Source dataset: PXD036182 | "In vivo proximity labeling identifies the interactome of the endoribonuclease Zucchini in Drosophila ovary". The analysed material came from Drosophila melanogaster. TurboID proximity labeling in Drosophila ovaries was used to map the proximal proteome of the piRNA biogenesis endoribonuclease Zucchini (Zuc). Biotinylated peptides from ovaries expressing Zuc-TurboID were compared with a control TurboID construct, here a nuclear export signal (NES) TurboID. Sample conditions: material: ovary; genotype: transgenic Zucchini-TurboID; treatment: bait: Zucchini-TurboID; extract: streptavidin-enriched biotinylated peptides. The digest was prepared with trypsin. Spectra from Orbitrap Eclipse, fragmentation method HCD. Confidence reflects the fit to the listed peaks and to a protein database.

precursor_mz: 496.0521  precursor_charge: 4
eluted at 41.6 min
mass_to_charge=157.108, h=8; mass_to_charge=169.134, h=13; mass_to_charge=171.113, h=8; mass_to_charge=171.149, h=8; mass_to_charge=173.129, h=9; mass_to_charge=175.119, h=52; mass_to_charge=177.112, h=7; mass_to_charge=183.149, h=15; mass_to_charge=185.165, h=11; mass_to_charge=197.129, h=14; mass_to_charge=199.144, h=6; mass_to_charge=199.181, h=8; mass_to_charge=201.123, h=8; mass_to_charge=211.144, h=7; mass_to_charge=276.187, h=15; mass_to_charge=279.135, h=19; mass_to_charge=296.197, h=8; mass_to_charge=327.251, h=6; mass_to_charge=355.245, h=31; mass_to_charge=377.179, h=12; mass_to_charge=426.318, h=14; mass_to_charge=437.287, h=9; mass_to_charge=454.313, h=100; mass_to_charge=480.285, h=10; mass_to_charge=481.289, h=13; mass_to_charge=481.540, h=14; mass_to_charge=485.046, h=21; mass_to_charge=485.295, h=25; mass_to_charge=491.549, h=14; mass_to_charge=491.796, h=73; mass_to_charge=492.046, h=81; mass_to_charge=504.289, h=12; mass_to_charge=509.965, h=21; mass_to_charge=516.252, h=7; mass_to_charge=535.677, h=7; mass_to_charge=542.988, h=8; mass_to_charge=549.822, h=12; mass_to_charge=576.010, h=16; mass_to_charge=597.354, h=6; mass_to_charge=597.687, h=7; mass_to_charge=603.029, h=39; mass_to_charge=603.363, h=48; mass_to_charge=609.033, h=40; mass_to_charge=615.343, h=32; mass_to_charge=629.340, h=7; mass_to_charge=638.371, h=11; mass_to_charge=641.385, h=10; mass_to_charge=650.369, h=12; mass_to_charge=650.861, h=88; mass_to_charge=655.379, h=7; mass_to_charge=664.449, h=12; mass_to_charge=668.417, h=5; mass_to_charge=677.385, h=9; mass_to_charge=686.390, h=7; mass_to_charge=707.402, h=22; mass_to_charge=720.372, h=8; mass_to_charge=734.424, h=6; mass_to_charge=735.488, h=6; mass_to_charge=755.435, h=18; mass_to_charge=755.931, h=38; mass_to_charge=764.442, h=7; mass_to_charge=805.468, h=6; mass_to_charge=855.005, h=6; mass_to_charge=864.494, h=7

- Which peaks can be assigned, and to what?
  {"157.108": "y_1-H2O", "169.134": "int. VP-CO", "171.149": "int. VV-CO", "175.119": "y_1", "183.149": "int. PI-CO", "197.129": "int. VP", "199.144": "int. VV", "211.144": "int. PI", "276.187": "b_5^2", "296.197": "int. VVP", "327.251": "a_3", "355.245": "b_3", "377.179": "y_3", "426.318": "a_4", "437.287": "b_4-NH3", "454.313": "b_4", "480.285": "y_8^2", "491.549": "precursor-H2O^4", "491.796": "precursor-NH3^4", "492.046": "precursor-NH3^4 iso1", "509.965": "y_13^3", "516.252": "y_4-NH3", "535.677": "b_14^3", "542.988": "y_14^3", "549.822": "y_9-NH3^2", "576.010": "y_15^3", "603.029": "b_16^3", "603.363": "b_16^3 iso1", "609.033": "y_16^3", "615.343": "y_10-NH3^2", "629.340": "y_5-NH3", "650.369": "y_11-H2O^2", "650.861": "y_11-NH3^2", "664.449": "b_6", "668.417": "b_12^2", "707.402": "y_12-NH3^2", "735.488": "b_7", "755.435": "y_13-H2O^2", "755.931": "y_13-NH3^2", "764.442": "y_13^2", "805.468": "y_14-NH3^2", "855.005": "y_15-NH3^2"}

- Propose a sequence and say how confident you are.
  RVVVPIAMRVLTLRSDR
How sure: 99%

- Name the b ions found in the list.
  b3, b4, b5, b6, b7, b12, b14 and b16.

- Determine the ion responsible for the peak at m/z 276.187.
  The peak at m/z 276.187 belongs to b_5^2, i.e. the first 5 residues (RVVVP), charge 2+.

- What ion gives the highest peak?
  m/z 454.313 is labelled b_4, which refers to the first 4 residues (RVVV), charge 1+.